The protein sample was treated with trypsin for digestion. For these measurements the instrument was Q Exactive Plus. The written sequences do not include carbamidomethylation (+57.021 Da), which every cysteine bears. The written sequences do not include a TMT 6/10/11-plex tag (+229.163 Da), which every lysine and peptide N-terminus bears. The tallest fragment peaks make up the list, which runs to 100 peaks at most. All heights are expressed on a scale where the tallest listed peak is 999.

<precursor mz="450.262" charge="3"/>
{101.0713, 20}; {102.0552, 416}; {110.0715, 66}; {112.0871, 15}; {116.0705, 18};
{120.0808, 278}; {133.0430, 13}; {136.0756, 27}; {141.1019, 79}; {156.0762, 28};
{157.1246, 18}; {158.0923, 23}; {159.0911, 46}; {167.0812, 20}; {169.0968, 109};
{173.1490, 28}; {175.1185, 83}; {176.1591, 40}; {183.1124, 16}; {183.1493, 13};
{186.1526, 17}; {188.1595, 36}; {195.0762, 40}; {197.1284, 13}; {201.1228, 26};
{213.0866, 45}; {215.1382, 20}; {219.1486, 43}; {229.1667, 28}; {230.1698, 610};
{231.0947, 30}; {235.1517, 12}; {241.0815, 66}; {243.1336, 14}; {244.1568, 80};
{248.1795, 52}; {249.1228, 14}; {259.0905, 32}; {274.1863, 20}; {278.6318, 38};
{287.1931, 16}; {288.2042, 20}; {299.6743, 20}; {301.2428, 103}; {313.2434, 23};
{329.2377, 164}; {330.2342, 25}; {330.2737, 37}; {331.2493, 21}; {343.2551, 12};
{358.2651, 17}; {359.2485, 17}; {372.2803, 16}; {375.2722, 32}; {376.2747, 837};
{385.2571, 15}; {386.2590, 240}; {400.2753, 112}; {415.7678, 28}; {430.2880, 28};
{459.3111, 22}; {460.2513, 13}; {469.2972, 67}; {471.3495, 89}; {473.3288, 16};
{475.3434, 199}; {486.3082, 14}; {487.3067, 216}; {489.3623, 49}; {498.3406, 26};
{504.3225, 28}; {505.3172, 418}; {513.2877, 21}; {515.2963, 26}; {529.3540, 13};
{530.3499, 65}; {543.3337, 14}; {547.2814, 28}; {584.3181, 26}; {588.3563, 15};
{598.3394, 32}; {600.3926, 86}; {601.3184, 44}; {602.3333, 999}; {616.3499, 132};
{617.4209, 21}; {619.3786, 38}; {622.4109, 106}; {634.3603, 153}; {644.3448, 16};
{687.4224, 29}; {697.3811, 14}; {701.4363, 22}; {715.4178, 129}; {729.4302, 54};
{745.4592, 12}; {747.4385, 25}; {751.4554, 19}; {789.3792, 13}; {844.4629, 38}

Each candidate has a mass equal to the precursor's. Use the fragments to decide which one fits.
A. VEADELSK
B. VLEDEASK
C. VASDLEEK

VASDLEEK, option C.

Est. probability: 0.99
Fragment assignments:
Imm-E: 102.06
internal LE-CO: 215.14
intact tag: 230.17
internal EE-CO: 231.09
internal EE-H2O: 241.08
internal LE: 243.13
y_2-H2O++: 244.16
internal EE: 259.09
a_1: 301.24
b_1: 329.24
y_1-H2O: 358.27
y_1-NH3: 359.25
a_2: 372.28
y_1: 376.27
b_2: 400.28
a_3: 459.31
b_3-H2O: 469.30
b_3: 487.31
y_2: 505.32
b_4-H2O: 584.32
b_4: 602.33
y_3-H2O: 616.35
y_3: 634.36
a_5: 687.42
b_5: 715.42
y_4-H2O: 729.43
y_4: 747.44
b_6: 844.46